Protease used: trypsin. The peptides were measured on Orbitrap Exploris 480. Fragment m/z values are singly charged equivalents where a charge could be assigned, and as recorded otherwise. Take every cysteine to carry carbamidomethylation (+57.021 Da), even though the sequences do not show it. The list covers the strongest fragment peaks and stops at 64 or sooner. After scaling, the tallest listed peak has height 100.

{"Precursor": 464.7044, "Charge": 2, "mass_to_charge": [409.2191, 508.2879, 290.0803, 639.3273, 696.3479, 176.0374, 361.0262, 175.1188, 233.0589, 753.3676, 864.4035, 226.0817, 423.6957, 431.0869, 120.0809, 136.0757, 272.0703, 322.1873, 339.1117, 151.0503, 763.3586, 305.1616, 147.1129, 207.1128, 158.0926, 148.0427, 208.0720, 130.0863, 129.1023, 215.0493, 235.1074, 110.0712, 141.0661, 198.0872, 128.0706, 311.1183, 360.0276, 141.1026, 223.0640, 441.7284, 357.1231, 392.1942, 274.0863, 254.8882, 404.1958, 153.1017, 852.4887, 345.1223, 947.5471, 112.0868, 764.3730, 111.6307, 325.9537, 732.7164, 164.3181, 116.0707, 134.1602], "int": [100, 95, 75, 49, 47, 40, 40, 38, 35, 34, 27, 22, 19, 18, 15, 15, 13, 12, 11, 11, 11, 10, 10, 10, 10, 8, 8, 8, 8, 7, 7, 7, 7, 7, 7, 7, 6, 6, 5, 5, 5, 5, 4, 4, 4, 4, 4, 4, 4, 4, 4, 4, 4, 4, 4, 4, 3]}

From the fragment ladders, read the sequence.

Precursor m/z 464.7044 at 2+ works out to 927.394 Da neutral mass.

y series, reading in from the C-terminus, initial value water plus a proton (19.018):
y1 175.1188: +156.1010 = R
y2 322.1873: +147.0685 = F
y3 409.2191: +87.0318 = S
y4 508.2879: +99.0688 = V
y5 639.3273: +131.0394 = M
y6 696.3479: +57.0206 = G
y7 753.3676: +57.0197 = G
From the last y ion to the intact peptide (MH+): 175.03 = M(+15.99) with the terminal +27.99

b ladder, starting at 1.007 for a proton, read from the N-terminus:
b1 176.0374: +175.0301 = M(+15.99) with the terminal +27.99
b2 233.0589: +57.0215 = G
b3 290.0803: +57.0214 = G

The match is the peptide [+27.9949]-M[+15.9949]GGMVSFR. Its calculated mass is 927.394 Da.

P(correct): 90%
Peak identities: y3 (409.22); y4 (508.29); b3 (290.08); y5 (639.33); y6 (696.35); b1 (176.04); y1 (175.12); b2 (233.06); y7 (753.37); b3-CH4SO (226.08); immonium F (120.08); b3-H2O (272.07); y2 (322.19); y2-NH3 (305.16); internal SF-CO (207.11); y1-NH3 (158.09); a1 (148.04); b2-H2O (215.05); internal SF (235.11); b4-CH4SO (357.12); y3-NH3 (392.19); immonium R-NH3 (112.09)